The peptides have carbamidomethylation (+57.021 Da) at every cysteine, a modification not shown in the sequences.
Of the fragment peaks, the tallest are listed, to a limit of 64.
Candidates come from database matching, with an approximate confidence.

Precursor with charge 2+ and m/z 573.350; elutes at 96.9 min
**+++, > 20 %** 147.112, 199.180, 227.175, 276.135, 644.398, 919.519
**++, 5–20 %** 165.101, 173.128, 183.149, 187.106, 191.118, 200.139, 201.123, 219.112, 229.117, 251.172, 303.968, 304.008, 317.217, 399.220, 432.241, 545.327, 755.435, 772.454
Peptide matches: {"LIFQVLDAVK": "firm, 99%"}
Modified residues: none
Calculated mass: 1144.6856 Da
Cleavages seen: 7 of 9
Protein: calcium/calmodulin-dependent protein kinase (CAMK1, A0AAA9TP92)
Protein's organism: Bos taurus
Residues the ladder does not order: A8-V9
Peaks accounted for: 199.18 -> a(2), 919.52 -> y(8), 644.40 -> y(6), 227.18 -> b(2), 147.11 -> y(1), 276.14 -> internal FQ, 545.33 -> y(5), 772.45 -> y(7), 432.24 -> y(4), 755.44 -> y(7)-NH3, 229.12 -> internal LD, 317.22 -> y(3), 201.12 -> internal LD-CO, 399.22 -> internal VLDA

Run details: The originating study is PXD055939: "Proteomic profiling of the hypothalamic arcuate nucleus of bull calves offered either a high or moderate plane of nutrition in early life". The sample analysed here came from Bos taurus. Conditions of this sample: material: hypothalamic arcuate nucleus. The proteins underwent trypsin digestion. Acquisition details: instrument Q Exactive HF, fragmentation HCD.